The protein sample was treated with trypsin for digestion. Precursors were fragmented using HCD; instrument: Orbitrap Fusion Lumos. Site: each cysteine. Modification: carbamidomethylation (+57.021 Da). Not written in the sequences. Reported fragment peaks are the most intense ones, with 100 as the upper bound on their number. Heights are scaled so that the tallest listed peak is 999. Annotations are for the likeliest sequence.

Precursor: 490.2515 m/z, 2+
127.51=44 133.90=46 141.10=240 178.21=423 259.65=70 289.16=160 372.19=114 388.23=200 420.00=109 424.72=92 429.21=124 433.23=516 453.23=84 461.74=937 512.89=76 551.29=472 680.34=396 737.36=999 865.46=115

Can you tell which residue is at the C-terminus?
It is arginine (R).

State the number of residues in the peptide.
7 amino acid residues.

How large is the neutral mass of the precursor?
The calculation (m/z − 1.00728) × 2 returns 978.488 Da.

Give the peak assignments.
289.16 → y2
388.23 → y3
429.21 → b3
551.29 → y4
680.34 → y5
737.36 → y6

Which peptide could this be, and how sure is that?
K(+114.04)GEYVNR
Confidence in the match: 0.99